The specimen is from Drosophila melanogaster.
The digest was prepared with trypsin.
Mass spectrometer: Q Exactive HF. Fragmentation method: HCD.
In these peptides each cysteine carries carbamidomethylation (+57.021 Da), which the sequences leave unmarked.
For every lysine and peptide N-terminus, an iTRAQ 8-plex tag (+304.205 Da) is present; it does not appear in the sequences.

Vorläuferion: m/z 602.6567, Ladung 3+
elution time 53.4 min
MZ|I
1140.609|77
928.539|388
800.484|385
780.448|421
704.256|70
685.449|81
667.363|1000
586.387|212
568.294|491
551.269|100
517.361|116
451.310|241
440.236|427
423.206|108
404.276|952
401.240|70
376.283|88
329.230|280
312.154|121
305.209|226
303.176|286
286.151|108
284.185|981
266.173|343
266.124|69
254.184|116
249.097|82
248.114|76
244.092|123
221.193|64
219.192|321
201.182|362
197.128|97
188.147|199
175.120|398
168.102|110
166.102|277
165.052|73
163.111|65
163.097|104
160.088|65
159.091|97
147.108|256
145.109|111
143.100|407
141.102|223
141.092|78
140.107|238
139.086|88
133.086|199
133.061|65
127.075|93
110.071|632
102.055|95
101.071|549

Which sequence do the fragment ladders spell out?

The precursor, m/z 602.6567 with charge state 3+, has neutral mass 1804.948 Da.

Beginning at water plus a proton (19.018), read the y ions from the C-terminus:
y1 175.120: +156.102 = R
y2 303.176: +128.056 = Q
y3 440.236: +137.060 = H
y4 568.294: +128.058 = Q
y5 667.363: +99.069 = V
y6 780.448: +113.085 = L/I
How far from the last y ion to MH+? 1025.51 = an unread stretch

Stepping through the b ions from the N-terminus, beginning from a proton (1.007):
b1 404.276: +403.269 = V with the terminal +304.21
b2 517.361: +113.085 = L/I

b 517.361 plus y 780.448 differs from the neutral mass plus two protons by 509.15 = an unread stretch

Reading, N- to C-terminus: VL[509.15]LVQHQR (unresolved stretches are given as masses). Each L may be isoleucine.

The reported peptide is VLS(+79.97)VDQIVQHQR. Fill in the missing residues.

509.15: S(+79.97)VDQ, 509.152 by calculation
Its calculated mass is 1804.950 Da, and the precursor gives 1804.948.

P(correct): 0.99
Labelled peaks:
667.363,y5
404.276,b1
110.071,imm(H)
101.071,imm(Q)
568.294,y4
440.236,y3
780.448,y6
175.120,y1
928.539,b6-H3PO4
800.484,b5-H3PO4
303.176,y2
586.387,b3-H3PO4
244.092,internal DQ
517.361,b2
423.206,y3-NH3
286.151,y2-NH3
551.269,y4-NH3
376.283,a1
685.449,b4-H3PO4
266.124,internal QH